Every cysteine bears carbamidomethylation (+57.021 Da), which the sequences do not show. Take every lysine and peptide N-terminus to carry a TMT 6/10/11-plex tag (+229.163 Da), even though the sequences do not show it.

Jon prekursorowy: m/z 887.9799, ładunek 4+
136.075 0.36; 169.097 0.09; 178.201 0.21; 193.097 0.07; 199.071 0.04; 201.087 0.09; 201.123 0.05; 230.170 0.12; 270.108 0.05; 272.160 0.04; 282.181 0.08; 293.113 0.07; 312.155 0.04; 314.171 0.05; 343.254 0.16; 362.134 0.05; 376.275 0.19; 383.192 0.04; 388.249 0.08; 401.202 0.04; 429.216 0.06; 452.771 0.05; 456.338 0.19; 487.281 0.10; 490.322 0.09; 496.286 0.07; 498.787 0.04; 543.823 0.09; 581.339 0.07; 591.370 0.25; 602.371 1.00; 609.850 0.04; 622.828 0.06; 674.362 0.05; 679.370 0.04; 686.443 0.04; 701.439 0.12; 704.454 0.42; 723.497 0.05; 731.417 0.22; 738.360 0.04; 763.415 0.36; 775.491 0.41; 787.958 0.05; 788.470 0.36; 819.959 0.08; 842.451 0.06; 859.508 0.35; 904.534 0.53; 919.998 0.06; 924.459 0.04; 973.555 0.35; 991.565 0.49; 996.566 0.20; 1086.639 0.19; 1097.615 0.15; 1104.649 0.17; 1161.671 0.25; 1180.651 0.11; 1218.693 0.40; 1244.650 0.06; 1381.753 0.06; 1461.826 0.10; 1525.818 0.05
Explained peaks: y1 +K (376.275); y3 +PE (602.371); y4 +V (701.439); y5 +S (788.470); y6 +A (859.508); y7 +H (996.566); y7^2 (498.787); y8 +T (1097.615); y9 +M(+15.99) (1244.650); y9^2 (622.828); y10^2 +I (679.370); y12 +PA (1525.818); y12^2 (763.415); y13^2 +L (819.959); y15^2 +AE (919.998); b1 +L (343.254); b2 +F (490.322); b3 +T (591.370); b4 +L (704.454); b5 +A (775.491); b6 +E (904.534); b7 +S (991.565); b8 +L (1104.649); b9 +G (1161.671); b10 +G (1218.693); b11 +Y (1381.753); y9-CH4SO (1180.651); y12-CH4SO (1461.826); y12-CH4SO^2 (731.417); y13-CH4SO^2 (787.958); b4-H2O (686.443); b7-H2O (973.555); b8-H2O (1086.639); PA internal (169.097); AE internal (201.087); SL internal (201.123); SLA internal (272.160); LPA internal (282.181); YE internal (293.113); LAE internal (314.171); LAES internal (401.202); PAIM(+15.99) internal (429.216); immonium Y (136.075); cleaved tag (230.170)
Best match: LFTLAESLGGYESLAELPAIM(+15.99)THASVPEK (99%)
Modifications: oxidation on M21; Formula: C155[13C]8H260N34[15N]2O49S; Precursor error: +0.4 ppm; Share of listed intensity explained: 86%; Cleavages seen: 23 of 28; Precursor neutral mass: 3547.890 Da; Order not fixed by the main ion series: E12-L14, A15-E16, P18-A19, P27-E28

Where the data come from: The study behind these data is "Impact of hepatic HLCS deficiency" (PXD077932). Origin (species): Mus musculus. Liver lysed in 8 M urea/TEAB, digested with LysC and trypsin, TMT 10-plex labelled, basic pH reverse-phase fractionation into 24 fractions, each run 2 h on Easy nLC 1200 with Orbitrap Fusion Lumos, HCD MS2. Recorded for this sample: run type: fraction series; material: liver; genotype: Hlcs floxed; time: 24 h fasted; tmt mix: eGFP-injected control and iCre-injected Hlcs liver knockout; fraction: 12. The peptides result from digestion with trypsin. Instrument = Orbitrap Fusion Lumos; fragmentation = HCD.